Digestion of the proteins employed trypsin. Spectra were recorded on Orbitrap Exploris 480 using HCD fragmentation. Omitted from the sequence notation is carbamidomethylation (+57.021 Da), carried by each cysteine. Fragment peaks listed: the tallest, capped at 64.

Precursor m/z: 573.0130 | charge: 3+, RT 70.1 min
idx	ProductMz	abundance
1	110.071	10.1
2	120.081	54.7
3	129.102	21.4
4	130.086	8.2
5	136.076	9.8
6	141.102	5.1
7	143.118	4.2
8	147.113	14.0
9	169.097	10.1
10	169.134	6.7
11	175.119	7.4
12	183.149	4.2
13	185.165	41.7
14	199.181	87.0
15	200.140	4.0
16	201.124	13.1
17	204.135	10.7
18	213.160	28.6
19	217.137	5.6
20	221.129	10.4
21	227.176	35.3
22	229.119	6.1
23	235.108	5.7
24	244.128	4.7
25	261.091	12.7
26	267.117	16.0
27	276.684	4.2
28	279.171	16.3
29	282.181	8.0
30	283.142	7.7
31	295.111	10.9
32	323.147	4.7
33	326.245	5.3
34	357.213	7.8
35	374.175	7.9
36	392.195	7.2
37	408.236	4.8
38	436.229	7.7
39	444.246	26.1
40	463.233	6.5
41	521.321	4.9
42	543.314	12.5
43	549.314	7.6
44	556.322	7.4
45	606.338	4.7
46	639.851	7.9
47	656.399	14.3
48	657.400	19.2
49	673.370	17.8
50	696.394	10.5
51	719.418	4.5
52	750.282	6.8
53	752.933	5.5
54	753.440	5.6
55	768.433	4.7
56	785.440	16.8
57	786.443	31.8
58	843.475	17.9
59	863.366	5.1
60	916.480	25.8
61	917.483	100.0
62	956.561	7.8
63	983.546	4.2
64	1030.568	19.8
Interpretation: LVILGAGHIGLPLAGMGK (confidence 0.99)
Formula: C79H137N21O19S; Calculated monoisotopic mass: 1716.0120 Da; Precursor mass error: +3.0 ppm; Intensity explained: 26%; Bond coverage: 10 of 17
What each peak is:
mz,ion
147.11,y1
204.14,y2
392.20,y4
463.23,y5
673.37,y7
843.48,y9
956.56,y10
639.85,y14^2
696.39,y15^2
752.93,y16^2
213.16,b2
326.25,b3
129.10,y1-H2O
130.09,y1-NH3
185.17,a2
282.18,int PLA
323.15,int GAGH
110.07,immonium H
753.44,y16^2 isotope